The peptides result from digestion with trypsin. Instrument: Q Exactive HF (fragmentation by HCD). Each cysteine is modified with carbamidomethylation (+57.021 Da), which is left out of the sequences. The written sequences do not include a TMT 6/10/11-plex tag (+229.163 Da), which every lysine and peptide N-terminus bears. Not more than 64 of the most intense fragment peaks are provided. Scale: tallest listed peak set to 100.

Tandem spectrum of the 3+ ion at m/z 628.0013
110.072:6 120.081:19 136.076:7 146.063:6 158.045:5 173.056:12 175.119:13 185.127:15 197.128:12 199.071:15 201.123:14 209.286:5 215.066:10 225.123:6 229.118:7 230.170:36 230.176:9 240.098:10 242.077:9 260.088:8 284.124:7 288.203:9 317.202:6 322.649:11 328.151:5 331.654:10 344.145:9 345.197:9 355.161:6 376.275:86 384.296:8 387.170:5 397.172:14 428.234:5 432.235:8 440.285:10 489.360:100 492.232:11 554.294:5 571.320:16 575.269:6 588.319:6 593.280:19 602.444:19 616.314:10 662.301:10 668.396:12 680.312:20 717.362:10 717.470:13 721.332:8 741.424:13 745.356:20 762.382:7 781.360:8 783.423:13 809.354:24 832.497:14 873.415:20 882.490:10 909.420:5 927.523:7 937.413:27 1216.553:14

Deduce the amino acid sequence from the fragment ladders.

The precursor appears at m/z 628.0013 with charge 3+; its neutral mass is 1880.982 Da.

Reading the y ions from the C-terminus, with water plus a proton (19.018) as the start:
y1 376.275: +357.257 = K(+229.16)
y2 489.360: +113.085 = L/I
y3 602.444: +113.084 = L/I
y4 717.470: +115.026 = D
y5 832.497: +115.027 = D
What remains between the final y ion and the whole peptide (MH+)? 1049.49 = an open gap

b series | from N-terminus | start H+ (1.007):
b1 345.197: +344.190 = D with the terminal +229.16
b2 492.232: +147.035 = M(+15.99)
b3 593.280: +101.048 = T
b4 680.312: +87.032 = S
b5 809.354: +129.042 = E
b6 937.413: +128.059 = Q

From b 937.413, y 832.497 and the neutral mass: 113.09 = L/I

Result: DM[Oxidation]TSEQLDDILK, 1880.981 Da (calculated). The ladders do not distinguish L from I.

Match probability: 0.99
Labelled peaks: y2 = 489.36, y1 = 376.28, tag ion = 230.17, b6 = 937.41, b5 = 809.35, b6-CH4SO = 873.42, b5-CH4SO = 745.36, b4 = 680.31, b3 = 593.28, y3 = 602.44, y5 = 832.50, int(LD-CO) = 201.12, b9-CH4SO = 1216.55, y4 = 717.47, b2 = 492.23, b4-CH4SO = 616.31, b4-H2O = 662.30, b1 = 345.20, int(LDD) = 344.15, a5 = 781.36, int(LD) = 229.12, a1 = 317.20, b3-H2O = 575.27, a6 = 909.42, b2-CH4SO = 428.23